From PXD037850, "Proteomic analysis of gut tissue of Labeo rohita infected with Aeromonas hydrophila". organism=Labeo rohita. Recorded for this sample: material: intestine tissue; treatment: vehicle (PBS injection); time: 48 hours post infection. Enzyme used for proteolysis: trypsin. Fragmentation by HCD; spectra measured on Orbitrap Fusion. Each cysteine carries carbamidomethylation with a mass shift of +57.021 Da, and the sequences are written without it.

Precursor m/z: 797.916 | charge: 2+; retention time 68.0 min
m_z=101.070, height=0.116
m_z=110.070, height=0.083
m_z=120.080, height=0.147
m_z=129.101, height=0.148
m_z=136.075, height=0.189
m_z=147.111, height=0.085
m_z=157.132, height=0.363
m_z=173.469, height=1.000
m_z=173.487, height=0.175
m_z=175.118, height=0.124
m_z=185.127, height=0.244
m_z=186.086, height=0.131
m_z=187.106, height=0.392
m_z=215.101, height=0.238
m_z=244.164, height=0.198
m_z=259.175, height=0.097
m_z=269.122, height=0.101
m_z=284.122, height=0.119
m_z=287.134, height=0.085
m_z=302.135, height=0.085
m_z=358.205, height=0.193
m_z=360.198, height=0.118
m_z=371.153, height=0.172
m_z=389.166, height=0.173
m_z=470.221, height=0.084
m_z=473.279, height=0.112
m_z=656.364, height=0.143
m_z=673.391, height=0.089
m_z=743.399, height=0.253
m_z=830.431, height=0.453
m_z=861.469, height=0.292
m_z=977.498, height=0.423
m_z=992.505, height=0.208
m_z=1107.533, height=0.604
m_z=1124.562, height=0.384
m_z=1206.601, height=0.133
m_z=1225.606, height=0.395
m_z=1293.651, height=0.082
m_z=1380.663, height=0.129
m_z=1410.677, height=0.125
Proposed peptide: AIGQTFFSSGLQNPK
Confidence: 99%
Competing matches: n/a
Matched intensity: 53%; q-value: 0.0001; Residues the ladder does not order: A1-I2, G3-Q4, G10-Q12
Labelled peaks: 147.11 [y1], 244.16 [y2], 358.21 [y3], 656.36 [y6], 743.40 [y7], 830.43 [y8], 977.50 [y9], 1124.56 [y10], 1225.61 [y11], 1410.68 [y13], 185.13 [b2], 129.10 [y1-18], 1107.53 [y10-17], 157.13 [a2], 186.09 [int(GQ)], 269.12 [int(GQT-18)], 287.13 [int(GQT)], 101.07 [Imm-Q], 120.08 [Imm-F]
Another precursor seems to contribute: DVSSVDMSTTVLGQR (2+), giving 175.12 [y1], 215.10 [b2], 360.20 [y3], 389.17 [b4], 473.28 [y4], 673.39 [y6], 861.47 [y8], 992.51 [y9], 1206.60 [y11], 1380.66 [y13]